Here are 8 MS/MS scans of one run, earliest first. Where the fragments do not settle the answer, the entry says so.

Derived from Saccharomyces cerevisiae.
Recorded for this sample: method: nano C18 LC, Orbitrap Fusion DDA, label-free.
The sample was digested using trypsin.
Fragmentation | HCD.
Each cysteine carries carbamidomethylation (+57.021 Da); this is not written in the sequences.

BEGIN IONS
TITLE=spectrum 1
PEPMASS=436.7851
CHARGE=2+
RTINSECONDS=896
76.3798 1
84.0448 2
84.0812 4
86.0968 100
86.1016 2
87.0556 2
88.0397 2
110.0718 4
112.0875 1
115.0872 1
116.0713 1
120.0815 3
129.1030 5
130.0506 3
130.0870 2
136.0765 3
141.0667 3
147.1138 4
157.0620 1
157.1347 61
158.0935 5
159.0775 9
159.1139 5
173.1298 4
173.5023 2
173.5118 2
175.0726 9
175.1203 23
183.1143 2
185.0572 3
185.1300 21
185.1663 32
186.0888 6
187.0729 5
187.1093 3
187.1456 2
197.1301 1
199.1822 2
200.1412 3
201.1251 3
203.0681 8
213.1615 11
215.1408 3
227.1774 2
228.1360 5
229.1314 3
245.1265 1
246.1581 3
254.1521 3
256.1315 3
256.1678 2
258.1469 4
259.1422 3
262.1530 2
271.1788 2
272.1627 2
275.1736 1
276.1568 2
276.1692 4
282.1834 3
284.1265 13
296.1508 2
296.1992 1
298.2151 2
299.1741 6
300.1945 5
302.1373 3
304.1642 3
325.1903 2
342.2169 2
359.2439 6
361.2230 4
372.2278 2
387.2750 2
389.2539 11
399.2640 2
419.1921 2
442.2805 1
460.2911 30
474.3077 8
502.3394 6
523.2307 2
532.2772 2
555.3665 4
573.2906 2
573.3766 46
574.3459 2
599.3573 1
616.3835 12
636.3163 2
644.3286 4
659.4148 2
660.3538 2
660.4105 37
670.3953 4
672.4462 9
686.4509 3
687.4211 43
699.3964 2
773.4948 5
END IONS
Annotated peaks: 175.12 -> y1 +R, 262.15 -> y2 +S, 361.22 -> y3 +V, 474.31 -> y4 +L, 573.38 -> y5 +V, 660.41 -> y6 +S, 773.49 -> y7 +L, 213.16 -> b2 +VL, 300.19 -> b3 +S, 399.26 -> b4 +V, 158.09 -> y1-NH3, 245.13 -> y2-NH3, 555.37 -> y5-H2O, 282.18 -> b3-H2O, 185.17 -> a2, 159.11 -> int. SV-CO, 173.13 -> int. LS-CO, 183.11 -> int. LS-H2O, 187.11 -> int. SV, 201.13 -> int. LS, 86.10 -> immonium L/I, 112.09 -> immonium R-NH3
Rank 1: VLSVLVSR
Confidence in the match: very strong, 99%
Alternative assignments: nothing close
Precursor mass error: +7.5 ppm
Share of listed intensity explained: 43%
Taxon: Saccharomyces cerevisiae
Probable second peptide in the scan: AIANILTR (2+, m/z 436.27): 185.13 -> b2, 256.17 -> b3, 276.17 -> y2, 389.25 -> y3, 502.34 -> y4, 616.38 -> y5, 687.42 -> y6

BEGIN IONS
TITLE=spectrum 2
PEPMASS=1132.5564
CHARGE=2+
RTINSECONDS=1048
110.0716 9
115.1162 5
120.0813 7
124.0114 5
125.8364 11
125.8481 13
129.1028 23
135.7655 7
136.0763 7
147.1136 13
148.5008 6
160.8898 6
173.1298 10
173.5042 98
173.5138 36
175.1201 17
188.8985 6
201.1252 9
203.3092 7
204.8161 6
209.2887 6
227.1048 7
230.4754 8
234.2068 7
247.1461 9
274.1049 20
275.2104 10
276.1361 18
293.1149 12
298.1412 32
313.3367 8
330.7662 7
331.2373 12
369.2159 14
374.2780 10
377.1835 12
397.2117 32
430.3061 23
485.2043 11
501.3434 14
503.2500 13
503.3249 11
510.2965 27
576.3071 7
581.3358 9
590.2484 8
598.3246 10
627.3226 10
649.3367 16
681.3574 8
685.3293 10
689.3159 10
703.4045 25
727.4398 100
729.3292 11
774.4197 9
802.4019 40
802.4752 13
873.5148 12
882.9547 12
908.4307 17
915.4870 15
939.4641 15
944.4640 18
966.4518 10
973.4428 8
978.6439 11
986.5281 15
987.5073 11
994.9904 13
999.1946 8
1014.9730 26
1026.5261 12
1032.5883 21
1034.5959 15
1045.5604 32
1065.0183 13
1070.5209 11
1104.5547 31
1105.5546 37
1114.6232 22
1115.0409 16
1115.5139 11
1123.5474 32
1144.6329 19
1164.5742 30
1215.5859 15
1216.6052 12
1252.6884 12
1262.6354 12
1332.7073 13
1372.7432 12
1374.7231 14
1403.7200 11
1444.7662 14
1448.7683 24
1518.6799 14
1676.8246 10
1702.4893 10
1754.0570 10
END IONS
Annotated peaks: 147.11 -> y1 +K, 275.21 -> y2 +K, 374.28 -> y3 +V, 503.32 -> y4 +E, 703.40 -> y6 +AE, 802.48 -> y7 +V, 873.51 -> y8 +A, 1045.56 -> y10 +GD, 1144.63 -> y11 +V, 1374.72 -> y13 +TE, 939.46 -> y19^2, 274.10 -> b3 +TGD, 129.10 -> y1-H2O, 987.51 -> y20-NH3^2, 973.44 -> b11-H2O, 1123.55 -> parent-H2O^2
Rank 1: TGDLGGSNSTTEVGDAVAEEVKK
Confidence in the match: strong, 90%
Alternative assignments: nothing close
Precursor mass error: +7.4 ppm
Share of listed intensity explained: 17%
Taxon: Saccharomyces cerevisiae

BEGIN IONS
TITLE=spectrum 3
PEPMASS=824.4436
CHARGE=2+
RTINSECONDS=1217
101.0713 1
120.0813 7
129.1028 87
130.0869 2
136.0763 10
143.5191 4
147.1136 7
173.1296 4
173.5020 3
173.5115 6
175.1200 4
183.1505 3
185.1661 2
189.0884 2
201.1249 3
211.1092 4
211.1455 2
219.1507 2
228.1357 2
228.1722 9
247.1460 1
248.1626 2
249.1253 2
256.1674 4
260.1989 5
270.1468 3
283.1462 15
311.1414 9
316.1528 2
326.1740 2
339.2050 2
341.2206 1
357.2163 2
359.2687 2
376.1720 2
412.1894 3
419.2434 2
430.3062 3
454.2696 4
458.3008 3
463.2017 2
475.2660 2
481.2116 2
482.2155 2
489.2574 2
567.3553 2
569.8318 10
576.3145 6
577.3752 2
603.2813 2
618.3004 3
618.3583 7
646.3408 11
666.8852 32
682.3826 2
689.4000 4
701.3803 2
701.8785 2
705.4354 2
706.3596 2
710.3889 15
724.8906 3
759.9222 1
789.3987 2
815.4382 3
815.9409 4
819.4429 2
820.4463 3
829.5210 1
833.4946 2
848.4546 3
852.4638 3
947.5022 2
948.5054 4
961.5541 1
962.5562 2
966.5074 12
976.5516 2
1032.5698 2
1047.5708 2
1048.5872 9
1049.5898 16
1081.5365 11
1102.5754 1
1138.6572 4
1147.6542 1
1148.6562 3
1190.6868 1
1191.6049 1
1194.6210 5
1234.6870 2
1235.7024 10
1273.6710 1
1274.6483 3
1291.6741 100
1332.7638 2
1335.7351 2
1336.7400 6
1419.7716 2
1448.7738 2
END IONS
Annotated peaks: 175.12 -> y1 +R, 475.27 -> y4 +NSV, 576.31 -> y5 +T, 689.40 -> y6 +I, 852.46 -> y7 +Y, 966.51 -> y8 +N, 1081.54 -> y9 +D, 1194.62 -> y10 +I, 1291.67 -> y11 +P, 646.34 -> y11^2, 1419.77 -> y12 +K, 710.39 -> y12^2, 759.92 -> y13^2 +V, 357.22 -> b3 +(ac)-SVK, 454.27 -> b4 +P, 567.36 -> b5 +I, 682.38 -> b6 +D, 948.51 -> y8-H2O, 1273.67 -> y11-H2O, 1274.65 -> y11-NH3, 701.38 -> y12-H2O^2, 701.88 -> y12-NH3^2, 211.11 -> b2-H2O, 339.21 -> b3-H2O, 201.12 -> a2, 815.44 -> parent-H2O^2, 326.17 -> int. PID, 603.28 -> int. PIDNY, 136.08 -> immonium Y, 815.94 -> parent-H2O^2 isotope
Rank 1: (ac)-SVKPIDNYITNSVR
Confidence in the match: very strong, 99%
Alternative assignments: nothing close
Precursor mass error: +6.0 ppm
Share of listed intensity explained: 39%
Taxon: Saccharomyces cerevisiae
Probable second peptide in the scan: YFTSVSQQQFAVIK (2+, m/z 823.44): 147.11 -> y1, 260.20 -> y2, 311.14 -> b2, 359.27 -> y3, 412.19 -> b3, 430.31 -> y4, 577.38 -> y5, 705.44 -> y6, 833.49 -> y7, 961.55 -> y8, 1048.59 -> y9, 1147.65 -> y10, 1234.69 -> y11, 1335.74 -> y12

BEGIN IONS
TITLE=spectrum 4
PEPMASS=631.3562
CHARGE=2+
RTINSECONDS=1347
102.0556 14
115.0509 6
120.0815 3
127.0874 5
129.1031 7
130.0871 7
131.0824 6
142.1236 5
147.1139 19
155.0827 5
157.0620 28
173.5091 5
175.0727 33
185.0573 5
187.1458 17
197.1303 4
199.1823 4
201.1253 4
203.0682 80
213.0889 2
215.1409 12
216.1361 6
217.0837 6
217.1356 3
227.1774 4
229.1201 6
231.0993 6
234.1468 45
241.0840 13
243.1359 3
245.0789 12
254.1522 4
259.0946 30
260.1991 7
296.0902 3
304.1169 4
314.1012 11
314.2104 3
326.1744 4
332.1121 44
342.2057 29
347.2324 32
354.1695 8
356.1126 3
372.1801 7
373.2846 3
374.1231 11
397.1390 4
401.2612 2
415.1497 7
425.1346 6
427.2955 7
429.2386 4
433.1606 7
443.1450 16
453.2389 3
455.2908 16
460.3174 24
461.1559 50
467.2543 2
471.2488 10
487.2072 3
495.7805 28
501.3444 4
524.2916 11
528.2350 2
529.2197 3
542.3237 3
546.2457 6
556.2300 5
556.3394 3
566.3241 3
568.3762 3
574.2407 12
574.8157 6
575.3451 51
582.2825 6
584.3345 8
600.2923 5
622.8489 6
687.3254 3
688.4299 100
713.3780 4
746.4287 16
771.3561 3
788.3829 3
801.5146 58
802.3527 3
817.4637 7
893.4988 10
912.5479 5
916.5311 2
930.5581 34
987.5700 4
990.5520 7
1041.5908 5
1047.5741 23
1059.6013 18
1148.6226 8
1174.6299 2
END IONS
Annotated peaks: 147.11 -> y1 +K, 260.20 -> y2 +I, 373.28 -> y3 +I, 501.34 -> y4 +Q, 746.43 -> y6 +NM, 893.50 -> y7 +F, 990.55 -> y8 +P, 495.78 -> y8^2, 1047.57 -> y9 +G, 524.29 -> y9^2, 1148.62 -> y10 +T, 574.82 -> y10^2, 215.14 -> b2 +IT, 129.10 -> y1-H2O, 130.09 -> y1-NH3, 197.13 -> b2-H2O, 254.15 -> b3-H2O, 187.15 -> a2, 622.85 -> parent-NH3^2, 120.08 -> immonium F
Rank 1: ITGPFNMQIIK
Confidence in the match: very strong, 99%
Alternative assignments: nothing close
Precursor mass error: +6.2 ppm
Share of listed intensity explained: 17%
Taxon: Saccharomyces cerevisiae

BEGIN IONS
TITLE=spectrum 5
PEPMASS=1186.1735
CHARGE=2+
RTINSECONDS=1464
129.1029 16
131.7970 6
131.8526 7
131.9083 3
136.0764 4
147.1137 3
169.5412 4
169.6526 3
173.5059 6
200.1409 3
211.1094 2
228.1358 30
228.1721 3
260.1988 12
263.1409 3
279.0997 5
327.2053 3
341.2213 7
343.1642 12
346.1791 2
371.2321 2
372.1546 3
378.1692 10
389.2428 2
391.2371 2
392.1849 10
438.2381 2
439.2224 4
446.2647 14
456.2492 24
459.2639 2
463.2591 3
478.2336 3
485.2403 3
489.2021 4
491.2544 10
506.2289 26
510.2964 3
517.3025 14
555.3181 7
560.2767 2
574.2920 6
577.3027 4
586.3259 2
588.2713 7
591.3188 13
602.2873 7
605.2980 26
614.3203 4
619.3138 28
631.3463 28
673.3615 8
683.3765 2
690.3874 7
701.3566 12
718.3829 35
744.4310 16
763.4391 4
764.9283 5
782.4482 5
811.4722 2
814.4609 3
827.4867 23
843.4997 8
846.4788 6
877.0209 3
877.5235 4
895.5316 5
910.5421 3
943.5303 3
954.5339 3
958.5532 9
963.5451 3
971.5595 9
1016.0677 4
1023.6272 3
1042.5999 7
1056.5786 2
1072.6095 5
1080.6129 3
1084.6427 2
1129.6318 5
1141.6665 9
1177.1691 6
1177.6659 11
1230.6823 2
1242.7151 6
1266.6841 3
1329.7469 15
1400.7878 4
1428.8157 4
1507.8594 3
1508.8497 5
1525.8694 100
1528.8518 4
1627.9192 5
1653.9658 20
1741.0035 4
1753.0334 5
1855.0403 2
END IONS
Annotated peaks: no ion series assigned
Rank 1: no reliable match

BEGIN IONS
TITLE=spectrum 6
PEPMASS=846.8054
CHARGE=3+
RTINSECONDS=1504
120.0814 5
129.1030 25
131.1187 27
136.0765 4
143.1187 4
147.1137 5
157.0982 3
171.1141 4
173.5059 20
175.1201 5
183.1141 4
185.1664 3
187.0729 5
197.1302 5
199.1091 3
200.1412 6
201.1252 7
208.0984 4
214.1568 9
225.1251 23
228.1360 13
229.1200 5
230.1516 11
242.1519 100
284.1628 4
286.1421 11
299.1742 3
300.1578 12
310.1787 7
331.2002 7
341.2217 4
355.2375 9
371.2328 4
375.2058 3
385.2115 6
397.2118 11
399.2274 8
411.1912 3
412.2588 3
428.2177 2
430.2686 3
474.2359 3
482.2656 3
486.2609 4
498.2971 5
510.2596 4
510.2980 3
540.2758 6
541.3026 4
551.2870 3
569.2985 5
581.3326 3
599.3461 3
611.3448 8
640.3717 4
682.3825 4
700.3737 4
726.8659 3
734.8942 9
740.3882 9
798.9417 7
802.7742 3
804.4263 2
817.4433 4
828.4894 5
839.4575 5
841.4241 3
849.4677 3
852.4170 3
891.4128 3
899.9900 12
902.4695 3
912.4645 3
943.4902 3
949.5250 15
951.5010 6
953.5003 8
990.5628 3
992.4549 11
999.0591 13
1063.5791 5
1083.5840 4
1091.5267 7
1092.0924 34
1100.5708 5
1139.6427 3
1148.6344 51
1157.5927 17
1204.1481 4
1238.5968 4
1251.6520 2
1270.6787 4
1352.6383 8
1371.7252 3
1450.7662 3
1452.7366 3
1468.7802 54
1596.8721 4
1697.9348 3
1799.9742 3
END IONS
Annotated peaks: no ion series assigned
Rank 1: not identified

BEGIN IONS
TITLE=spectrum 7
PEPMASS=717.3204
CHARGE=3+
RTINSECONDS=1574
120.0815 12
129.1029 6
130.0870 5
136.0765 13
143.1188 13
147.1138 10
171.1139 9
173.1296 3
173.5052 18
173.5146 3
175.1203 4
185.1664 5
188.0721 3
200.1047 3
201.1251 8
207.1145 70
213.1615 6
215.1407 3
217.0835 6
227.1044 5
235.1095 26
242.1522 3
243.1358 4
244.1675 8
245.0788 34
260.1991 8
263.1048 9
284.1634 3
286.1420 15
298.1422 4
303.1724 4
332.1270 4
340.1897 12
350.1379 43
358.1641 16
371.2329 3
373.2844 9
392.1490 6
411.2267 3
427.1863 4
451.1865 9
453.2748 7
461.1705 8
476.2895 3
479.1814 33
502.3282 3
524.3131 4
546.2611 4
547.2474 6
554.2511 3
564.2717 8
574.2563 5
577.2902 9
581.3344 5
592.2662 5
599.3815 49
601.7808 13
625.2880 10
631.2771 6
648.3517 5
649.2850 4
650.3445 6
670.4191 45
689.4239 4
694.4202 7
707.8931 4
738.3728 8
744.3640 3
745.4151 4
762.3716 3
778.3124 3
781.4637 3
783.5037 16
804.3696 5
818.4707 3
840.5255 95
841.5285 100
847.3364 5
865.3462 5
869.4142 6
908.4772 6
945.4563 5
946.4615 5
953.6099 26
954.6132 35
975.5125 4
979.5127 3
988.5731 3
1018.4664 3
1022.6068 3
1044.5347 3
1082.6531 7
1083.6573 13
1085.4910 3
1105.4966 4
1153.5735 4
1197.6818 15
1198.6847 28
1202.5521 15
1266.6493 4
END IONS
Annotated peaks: 147.11 -> y1 +K, 554.25 -> y4 +DYE, 625.29 -> y5 +A, 738.37 -> y6 +I, 869.41 -> y7 +M, 1085.49 -> y9 +SE, 778.31 -> b7, 865.35 -> b8 +S, 129.10 -> y1-H2O, 130.09 -> y1-NH3, 847.34 -> b8-H2O, 136.08 -> immonium Y
Rank 1: APMADYESISSEMIADYEK
Confidence in the match: strong, 90%
Alternative assignments: nothing close
Precursor mass error: +7.5 ppm
Share of listed intensity explained: 7%
Taxon: Saccharomyces cerevisiae

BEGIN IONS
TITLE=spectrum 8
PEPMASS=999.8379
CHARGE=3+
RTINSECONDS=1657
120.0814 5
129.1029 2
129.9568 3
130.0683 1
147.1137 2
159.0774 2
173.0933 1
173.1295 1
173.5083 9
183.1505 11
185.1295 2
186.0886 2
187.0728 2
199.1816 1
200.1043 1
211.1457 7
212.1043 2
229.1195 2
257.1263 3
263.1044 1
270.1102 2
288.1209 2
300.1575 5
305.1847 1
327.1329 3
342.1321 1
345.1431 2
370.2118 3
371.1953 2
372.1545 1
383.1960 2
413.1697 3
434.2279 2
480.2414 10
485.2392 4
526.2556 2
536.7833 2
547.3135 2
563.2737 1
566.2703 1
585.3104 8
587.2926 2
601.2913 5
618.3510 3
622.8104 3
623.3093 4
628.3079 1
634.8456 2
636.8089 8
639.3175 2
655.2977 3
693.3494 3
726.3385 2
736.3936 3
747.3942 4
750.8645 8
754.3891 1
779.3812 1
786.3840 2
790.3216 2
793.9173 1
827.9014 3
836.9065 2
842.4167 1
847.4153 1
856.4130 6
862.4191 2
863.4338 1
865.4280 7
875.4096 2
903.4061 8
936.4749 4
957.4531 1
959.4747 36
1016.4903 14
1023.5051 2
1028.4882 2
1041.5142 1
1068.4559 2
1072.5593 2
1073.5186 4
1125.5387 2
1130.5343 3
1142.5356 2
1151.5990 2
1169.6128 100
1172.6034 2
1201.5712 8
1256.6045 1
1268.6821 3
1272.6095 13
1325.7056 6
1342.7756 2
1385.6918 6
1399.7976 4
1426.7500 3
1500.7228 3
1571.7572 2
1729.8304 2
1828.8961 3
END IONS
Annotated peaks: 147.11 -> y1 +K, 305.18 -> y3 +AS, 434.23 -> y4 +E, 547.31 -> y5 +L, 618.35 -> y6 +A, 747.39 -> y7 +E, 862.42 -> y8 +D, 959.47 -> y9 +P, 480.24 -> y9^2, 1072.56 -> y10 +L, 536.78 -> y10^2, 1169.61 -> y11 +P, 585.31 -> y11^2, 1268.68 -> y12 +V, 634.85 -> y12^2, 1325.71 -> y13 +G, 1426.75 -> y14 +T, 263.10 -> b2 +FD, 790.32 -> b6, 903.41 -> b7 +L, 1016.49 -> b8 +I, 1073.52 -> b9 +G, 1130.53 -> b10 +G, 1201.57 -> b11 +A, 601.29 -> b11^2, 1272.61 -> b12 +A, 636.81 -> b12^2, 1385.69 -> b13 +I, 693.35 -> b13^2, 1500.72 -> b14 +D, 750.86 -> b14^2, 1571.76 -> b15 +A, 786.38 -> b15^2, 836.91 -> b16^2 +T, 1729.83 -> b17 +G, 1828.90 -> b18 +V, 129.10 -> y1-H2O, 1151.60 -> y11-H2O, 827.90 -> b16-H2O^2, 856.41 -> b17-H2O^2, 875.41 -> a7, 159.08 -> int. TG, 173.09 -> int. AT, 183.15 -> int. PL-CO, 185.13 -> int. AI, 186.09 -> int. GGA, 187.07 -> int. DA, 200.10 -> int. GAA, 211.15 -> int. PL, 229.12 -> int. ID, 257.13 -> int. GGAA, 270.11 -> int. DAT-H2O, 288.12 -> int. DAT, 300.16 -> int. AID, 342.13 -> int. PDE, 345.14 -> int. DATG, 371.20 -> int. AAID, 413.17 -> int. PDEA, 526.26 -> int. PDEAL, 623.31 -> int. PLPDEA, 655.30 -> int. PDEALE, 120.08 -> immonium F
Rank 1: FDFENHLIGGAAIDATGVPLPDEALEASK
Confidence in the match: very strong, 99%
Alternative assignments: nothing close
Precursor mass error: +5.0 ppm
Share of listed intensity explained: 81%
Taxon: Saccharomyces cerevisiae